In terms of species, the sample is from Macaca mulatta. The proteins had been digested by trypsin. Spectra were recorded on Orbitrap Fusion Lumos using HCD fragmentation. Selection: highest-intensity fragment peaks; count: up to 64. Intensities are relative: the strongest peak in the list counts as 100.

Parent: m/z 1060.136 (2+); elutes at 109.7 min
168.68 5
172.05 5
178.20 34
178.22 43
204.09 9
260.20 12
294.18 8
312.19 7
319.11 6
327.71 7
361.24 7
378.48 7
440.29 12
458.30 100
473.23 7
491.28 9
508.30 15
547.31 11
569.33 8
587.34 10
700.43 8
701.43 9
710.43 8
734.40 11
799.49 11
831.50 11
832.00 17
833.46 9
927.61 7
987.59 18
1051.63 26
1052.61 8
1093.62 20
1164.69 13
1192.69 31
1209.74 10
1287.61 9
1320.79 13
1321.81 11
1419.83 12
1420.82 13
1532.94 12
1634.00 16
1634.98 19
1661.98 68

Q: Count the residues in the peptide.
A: A total of 18 residues.

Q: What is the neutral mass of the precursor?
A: Neutral mass = 2 × (m/z − 1.00728) = 2118.257 Da.

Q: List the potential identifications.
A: RTHLPEVFLVKVLEPTLK (very strong)

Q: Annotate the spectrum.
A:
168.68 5 none
172.05 5 none
178.20 34 none
178.22 43 none
204.09 9 none
260.20 12 y2
294.18 8 int PTL-H2O
312.19 7 int PTL
319.11 6 none
327.71 7 none
361.24 7 y3
378.48 7 none
440.29 12 y4-H2O
458.30 100 y4
473.23 7 none
491.28 9 b4-NH3
508.30 15 b4
547.31 11 b9 2+
569.33 8 y5-H2O
587.34 10 y5
700.43 8 y6
701.43 9 b12-H2O 2+
710.43 8 b12 2+
734.40 11 b6
799.49 11 y7
831.50 11 b14 2+
832.00 17 b14 2+ isotope
833.46 9 b7
927.61 7 y8
987.59 18 none
1051.63 26 p-NH3 2+
1052.61 8 none
1093.62 20 b9
1164.69 13 a10
1192.69 31 b10
1209.74 10 none
1287.61 9 none
1320.79 13 b11
1321.81 11 none
1419.83 12 b12
1420.82 13 none
1532.94 12 b13
1634.00 16 none
1634.98 19 none
1661.98 68 b14

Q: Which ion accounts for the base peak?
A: m/z 458.30 is labelled y4, which refers to the last 4 residues (PTLK), charge 1+.